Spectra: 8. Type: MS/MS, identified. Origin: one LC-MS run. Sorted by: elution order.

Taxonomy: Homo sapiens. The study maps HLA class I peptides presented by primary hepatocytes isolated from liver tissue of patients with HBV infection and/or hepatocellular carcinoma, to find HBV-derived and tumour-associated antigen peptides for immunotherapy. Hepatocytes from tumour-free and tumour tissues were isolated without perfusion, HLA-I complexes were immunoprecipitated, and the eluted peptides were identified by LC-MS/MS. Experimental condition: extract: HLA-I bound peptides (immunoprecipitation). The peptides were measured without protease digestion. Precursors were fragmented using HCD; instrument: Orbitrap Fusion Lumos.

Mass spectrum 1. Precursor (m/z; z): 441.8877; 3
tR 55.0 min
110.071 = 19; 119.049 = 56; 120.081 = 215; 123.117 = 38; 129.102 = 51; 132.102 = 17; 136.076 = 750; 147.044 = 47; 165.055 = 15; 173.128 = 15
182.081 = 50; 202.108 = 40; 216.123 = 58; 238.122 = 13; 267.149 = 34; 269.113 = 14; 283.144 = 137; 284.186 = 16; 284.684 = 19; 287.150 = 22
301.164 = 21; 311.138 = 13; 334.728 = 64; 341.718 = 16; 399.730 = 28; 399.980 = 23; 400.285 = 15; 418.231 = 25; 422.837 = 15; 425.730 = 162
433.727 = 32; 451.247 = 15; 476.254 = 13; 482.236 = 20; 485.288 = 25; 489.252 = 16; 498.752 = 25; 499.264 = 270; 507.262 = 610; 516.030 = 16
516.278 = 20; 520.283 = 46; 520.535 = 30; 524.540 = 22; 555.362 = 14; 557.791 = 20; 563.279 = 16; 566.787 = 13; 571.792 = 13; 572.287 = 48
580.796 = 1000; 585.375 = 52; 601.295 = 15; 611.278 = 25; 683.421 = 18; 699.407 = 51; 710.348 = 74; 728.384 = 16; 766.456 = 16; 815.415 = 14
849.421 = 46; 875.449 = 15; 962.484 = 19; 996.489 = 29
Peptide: YFFRVERGSY
Confidence: 99%
Lower-ranked matches: none
Peak annotations: 580.796 [y9^2+]; 136.076 [immonium Y]; 507.262 [y8^2+]; 120.081 [immonium F]; 283.144 [a2]; 710.348 [y6]; 182.081 [y1]; 572.287 [y9-NH3^2+]; 849.421 [y7-NH3]; 433.727 [y7^2+]; 996.489 [y8-NH3]; 611.278 [y5]; 498.752 [y8-NH3^2+]; 301.164 [int RGS]; 482.236 [y4]; 563.279 [b9-NH3^2+]; 451.247 [int FFR]; 269.113 [y2]; 571.792 [b9^2+]; 311.138 [b2]

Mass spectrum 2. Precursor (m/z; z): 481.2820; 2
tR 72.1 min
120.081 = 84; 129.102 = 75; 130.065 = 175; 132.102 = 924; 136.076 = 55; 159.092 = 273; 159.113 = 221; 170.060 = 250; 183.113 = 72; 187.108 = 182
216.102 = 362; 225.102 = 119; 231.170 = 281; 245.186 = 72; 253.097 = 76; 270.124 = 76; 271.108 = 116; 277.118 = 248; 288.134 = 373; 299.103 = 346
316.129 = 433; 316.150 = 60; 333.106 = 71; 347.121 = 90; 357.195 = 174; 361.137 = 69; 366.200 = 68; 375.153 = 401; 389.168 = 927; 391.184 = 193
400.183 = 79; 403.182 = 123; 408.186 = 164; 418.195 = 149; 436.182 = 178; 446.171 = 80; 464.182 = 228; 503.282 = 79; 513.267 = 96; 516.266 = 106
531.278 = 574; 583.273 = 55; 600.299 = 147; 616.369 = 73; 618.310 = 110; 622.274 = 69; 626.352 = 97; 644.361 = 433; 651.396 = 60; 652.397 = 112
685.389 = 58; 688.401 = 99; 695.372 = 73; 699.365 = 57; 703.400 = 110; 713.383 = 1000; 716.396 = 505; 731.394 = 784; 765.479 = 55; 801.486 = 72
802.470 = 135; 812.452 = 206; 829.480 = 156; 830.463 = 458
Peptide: KSSDILSVL
Confidence: 99%
Lower-ranked matches: none
Peak annotations: 713.383 [b7-H2O]; 132.102 [y1]; 731.394 [b7]; 531.278 [b5]; 830.463 [b8]; 644.361 [b6]; 231.170 [y2]; 812.452 [b8-H2O]; 357.195 [b7-H2O^2+]; 418.195 [b4]; 802.470 [a8]; 403.182 [int SSDI]; 703.400 [a7]; 626.352 [b6-H2O]; 513.267 [b5-H2O]; 400.183 [b4-H2O]; 503.282 [a5]; 616.369 [a6]; 366.200 [b7^2+]; 316.150 [int SDI]

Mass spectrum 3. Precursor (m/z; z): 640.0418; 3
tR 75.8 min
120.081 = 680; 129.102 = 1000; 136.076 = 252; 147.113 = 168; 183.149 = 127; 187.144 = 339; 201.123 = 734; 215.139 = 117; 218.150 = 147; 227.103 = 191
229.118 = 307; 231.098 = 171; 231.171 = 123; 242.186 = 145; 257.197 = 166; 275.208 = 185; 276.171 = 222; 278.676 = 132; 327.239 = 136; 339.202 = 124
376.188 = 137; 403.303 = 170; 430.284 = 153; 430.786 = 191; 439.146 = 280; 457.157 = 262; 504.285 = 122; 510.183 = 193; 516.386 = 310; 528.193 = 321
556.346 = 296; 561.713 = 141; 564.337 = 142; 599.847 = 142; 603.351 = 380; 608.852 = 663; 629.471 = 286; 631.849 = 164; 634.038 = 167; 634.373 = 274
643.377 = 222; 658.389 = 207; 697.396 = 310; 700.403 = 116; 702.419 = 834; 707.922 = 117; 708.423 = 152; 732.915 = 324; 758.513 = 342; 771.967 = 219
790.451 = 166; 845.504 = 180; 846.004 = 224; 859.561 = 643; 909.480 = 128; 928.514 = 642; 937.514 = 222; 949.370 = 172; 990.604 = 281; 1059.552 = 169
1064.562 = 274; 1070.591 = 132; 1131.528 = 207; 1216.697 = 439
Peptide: DLFKVVPEMTEILKKK
Confidence: 99%
Lower-ranked matches: none
Peak annotations: 129.102 [y1-H2O]; 702.419 [b6]; 201.123 [a2]; 120.081 [immonium F]; 608.852 [y10^2+]; 859.561 [y7]; 928.514 [b8]; 1216.697 [y10]; 603.351 [b5]; 758.513 [y6]; 516.386 [y4]; 229.118 [b2]; 629.471 [y5]; 990.604 [y8]; 634.373 [precursor-H2O^3+ iso1]; 846.004 [y14^2+ iso1]; 276.171 [int FK]; 771.967 [y13^2+]; 658.389 [y11^2+]; 227.103 [int PE]; 275.208 [y2]; 845.504 [y14^2+]; 231.098 [int TE]; 403.303 [y3]; 1059.552 [b9]; 147.113 [y1]; 634.038 [precursor-H2O^3+]; 257.197 [y2-H2O]; 430.284 [y7^2+]; 708.423 [y12^2+ iso1]; 242.186 [int LK]; 599.847 [y10-H2O^2+]; 376.188 [b3]; 327.239 [int KVV]; 504.285 [b4]; 707.922 [y12^2+]

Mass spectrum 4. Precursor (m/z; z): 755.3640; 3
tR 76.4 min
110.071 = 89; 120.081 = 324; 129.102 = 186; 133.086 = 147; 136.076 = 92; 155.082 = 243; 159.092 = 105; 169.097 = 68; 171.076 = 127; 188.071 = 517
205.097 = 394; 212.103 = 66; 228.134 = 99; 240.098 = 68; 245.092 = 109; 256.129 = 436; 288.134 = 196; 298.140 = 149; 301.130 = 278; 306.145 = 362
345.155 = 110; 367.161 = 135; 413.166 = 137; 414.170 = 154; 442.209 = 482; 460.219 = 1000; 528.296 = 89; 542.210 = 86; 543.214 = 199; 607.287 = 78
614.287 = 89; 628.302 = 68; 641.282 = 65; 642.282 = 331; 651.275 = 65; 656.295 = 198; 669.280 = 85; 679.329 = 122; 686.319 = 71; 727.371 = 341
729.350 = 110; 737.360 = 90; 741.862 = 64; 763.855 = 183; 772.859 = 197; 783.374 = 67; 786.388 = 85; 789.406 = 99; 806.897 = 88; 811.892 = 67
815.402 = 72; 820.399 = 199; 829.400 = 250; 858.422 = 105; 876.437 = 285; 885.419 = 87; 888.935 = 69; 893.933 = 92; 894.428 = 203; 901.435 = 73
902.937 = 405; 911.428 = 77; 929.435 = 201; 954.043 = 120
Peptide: YHKVNFSPPGDTNSLFPGTW
Confidence: 99%
Lower-ranked matches: none
Peak annotations: 460.219 [y4]; 442.209 [y4-H2O]; 256.129 [int PGT]; 902.937 [b16^2+]; 205.097 [y1]; 306.145 [y2]; 120.081 [immonium F]; 876.437 [b7]; 301.130 [b2]; 829.400 [b15^2+]; 155.082 [int PG]; 894.428 [b16-NH3^2+]; 820.399 [b15-H2O^2+]; 772.859 [b14^2+]; 288.134 [y2-H2O]; 763.855 [b14-H2O^2+]; 367.161 [int PPGD]; 729.350 [b13^2+]; 345.155 [y3-H2O]; 159.092 [immonium W]; 858.422 [b7-H2O]; 789.406 [b6]; 136.076 [immonium Y]; 893.933 [b16-H2O^2+]; 528.296 [b4]; 110.071 [immonium H]; 607.287 [y5]

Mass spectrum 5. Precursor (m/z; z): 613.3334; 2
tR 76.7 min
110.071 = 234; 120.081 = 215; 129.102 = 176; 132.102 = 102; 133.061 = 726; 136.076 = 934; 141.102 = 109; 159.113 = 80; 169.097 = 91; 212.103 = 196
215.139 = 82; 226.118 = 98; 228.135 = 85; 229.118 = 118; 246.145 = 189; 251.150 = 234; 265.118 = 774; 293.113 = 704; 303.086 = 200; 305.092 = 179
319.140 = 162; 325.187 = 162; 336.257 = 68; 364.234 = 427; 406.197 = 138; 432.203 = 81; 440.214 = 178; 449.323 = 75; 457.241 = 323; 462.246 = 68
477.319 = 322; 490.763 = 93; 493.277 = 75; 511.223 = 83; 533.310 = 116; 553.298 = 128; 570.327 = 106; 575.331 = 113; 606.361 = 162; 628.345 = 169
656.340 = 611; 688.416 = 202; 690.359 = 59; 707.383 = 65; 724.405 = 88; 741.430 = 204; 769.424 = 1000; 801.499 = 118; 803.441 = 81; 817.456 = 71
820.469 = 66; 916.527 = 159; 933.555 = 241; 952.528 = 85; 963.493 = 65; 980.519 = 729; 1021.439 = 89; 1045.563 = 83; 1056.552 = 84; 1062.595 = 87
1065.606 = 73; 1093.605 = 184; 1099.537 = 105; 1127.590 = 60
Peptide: YEILHLPNLN
Confidence: 99%
Lower-ranked matches: none
Peak annotations: 769.424 [b6]; 136.076 [immonium Y]; 265.118 [a2]; 980.519 [b8]; 133.061 [y1]; 293.113 [b2]; 656.340 [b5]; 364.234 [int ILH]; 457.241 [y4]; 477.319 [int ILHL]; 933.555 [y8]; 251.150 [int LH]; 110.071 [immonium H]; 741.430 [a6]; 212.103 [int PN]; 246.145 [y2]; 1093.605 [b9]; 440.214 [y4-NH3]; 628.345 [a5]; 325.187 [int LPN]; 916.527 [y8-NH3]; 406.197 [b3]; 553.298 [y5-NH3]; 229.118 [y2-NH3]; 570.327 [y5]; 490.763 [b8^2+]; 1062.595 [y9]; 228.135 [y2-H2O]; 952.528 [a8]; 1045.563 [y9-NH3]; 803.441 [y7-NH3]; 493.277 [int EILH]; 1065.606 [a9]; 462.246 [int HLPN]; 820.469 [y7]; 963.493 [b8-NH3]; 707.383 [y6]; 690.359 [y6-NH3]

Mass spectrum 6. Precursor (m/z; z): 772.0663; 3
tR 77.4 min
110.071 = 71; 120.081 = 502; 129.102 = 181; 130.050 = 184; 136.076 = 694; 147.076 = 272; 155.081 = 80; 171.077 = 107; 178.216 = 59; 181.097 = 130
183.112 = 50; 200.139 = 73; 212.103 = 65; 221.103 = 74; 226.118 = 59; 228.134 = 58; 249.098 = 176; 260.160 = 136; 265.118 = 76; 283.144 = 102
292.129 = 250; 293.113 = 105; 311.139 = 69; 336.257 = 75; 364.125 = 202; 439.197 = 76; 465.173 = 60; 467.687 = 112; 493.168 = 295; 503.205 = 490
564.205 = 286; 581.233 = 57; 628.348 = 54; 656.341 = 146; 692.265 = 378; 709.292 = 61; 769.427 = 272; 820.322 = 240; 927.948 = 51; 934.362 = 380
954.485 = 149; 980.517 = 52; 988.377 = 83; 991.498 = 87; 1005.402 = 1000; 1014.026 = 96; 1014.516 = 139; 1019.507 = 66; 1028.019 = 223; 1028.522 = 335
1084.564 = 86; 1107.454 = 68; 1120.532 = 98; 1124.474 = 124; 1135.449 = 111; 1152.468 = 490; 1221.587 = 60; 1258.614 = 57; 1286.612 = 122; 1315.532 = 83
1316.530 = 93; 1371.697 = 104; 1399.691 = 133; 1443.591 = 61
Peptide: YEILHLPNLTEEQRNGFIQ
Confidence: 99%
Lower-ranked matches: none
Peak annotations: 136.076 [immonium Y]; 120.081 [immonium F]; 1028.522 [b17^2+ iso1]; 147.076 [y1]; 769.427 [b6]; 1028.019 [b17^2+]; 130.050 [y1-NH3]; 954.485 [b16^2+]; 656.341 [b5]; 260.160 [y2]; 293.113 [b2]; 1120.532 [y9]; 991.498 [y8]; 1084.564 [b18^2+]; 265.118 [a2]; 110.071 [immonium H]; 1019.507 [b17-NH3^2+]; 1221.587 [y10]; 628.348 [a5]; 980.517 [b8]

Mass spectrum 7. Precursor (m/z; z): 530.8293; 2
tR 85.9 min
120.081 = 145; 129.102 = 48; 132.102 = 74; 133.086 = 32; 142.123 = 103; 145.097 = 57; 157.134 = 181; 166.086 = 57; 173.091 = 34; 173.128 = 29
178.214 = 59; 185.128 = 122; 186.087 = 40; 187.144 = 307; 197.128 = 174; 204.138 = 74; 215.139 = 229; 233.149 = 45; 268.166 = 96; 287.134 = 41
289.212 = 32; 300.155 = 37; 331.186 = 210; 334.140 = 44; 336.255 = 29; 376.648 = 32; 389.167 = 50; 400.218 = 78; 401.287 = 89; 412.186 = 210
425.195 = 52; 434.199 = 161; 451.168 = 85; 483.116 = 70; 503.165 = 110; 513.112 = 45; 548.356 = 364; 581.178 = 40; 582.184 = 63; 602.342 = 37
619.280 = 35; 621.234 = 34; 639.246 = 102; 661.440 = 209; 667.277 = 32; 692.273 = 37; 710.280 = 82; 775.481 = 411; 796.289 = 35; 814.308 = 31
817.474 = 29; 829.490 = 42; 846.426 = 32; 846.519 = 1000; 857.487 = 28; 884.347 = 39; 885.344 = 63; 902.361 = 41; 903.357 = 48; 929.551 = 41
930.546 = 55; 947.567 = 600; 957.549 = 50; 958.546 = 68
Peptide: ITANLFRIL
Confidence: 99%
Lower-ranked matches: none
Peak annotations: 846.519 [y7]; 947.567 [y8]; 775.481 [y6]; 548.356 [y4]; 187.144 [a2]; 215.139 [b2]; 661.440 [y5]; 197.128 [b2-H2O]; 120.081 [immonium F]; 268.166 [b3-H2O]; 401.287 [y3]; 400.218 [b4]; 132.102 [y1]; 145.097 [int TA-CO]; 930.546 [y8-NH3]; 829.490 [y7-NH3]; 287.134 [int TAN]; 929.551 [b8]; 186.087 [int AN]; 173.091 [int TA]

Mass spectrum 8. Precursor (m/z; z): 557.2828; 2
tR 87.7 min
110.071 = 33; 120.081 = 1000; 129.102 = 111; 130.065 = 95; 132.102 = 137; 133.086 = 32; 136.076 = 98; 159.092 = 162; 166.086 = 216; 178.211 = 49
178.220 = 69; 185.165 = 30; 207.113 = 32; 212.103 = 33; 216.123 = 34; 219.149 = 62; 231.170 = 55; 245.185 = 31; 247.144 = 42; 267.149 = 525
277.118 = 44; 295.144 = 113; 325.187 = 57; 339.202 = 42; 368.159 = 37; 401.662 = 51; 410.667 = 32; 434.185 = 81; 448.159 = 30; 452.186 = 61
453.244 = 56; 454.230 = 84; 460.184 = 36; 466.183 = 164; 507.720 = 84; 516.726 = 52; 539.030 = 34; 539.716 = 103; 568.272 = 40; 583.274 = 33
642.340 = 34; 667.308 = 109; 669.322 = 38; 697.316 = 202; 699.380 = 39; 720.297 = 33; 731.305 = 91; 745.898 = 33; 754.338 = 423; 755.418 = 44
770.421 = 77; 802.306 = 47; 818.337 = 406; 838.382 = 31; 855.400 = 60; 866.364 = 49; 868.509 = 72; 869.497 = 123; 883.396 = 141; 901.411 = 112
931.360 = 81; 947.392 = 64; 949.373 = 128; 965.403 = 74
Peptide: NPLQDEWVL
Confidence: 90%
Lower-ranked matches: none
Peak annotations: 697.316 [b6]; 159.092 [immonium W]; 883.396 [b7]; 132.102 [y1]; 855.400 [a7]; 325.187 [b3]; 453.244 [b4]; 231.170 [y2]; 866.364 [b7-NH3]; 568.272 [b5]; 669.322 [a6]; 212.103 [b2]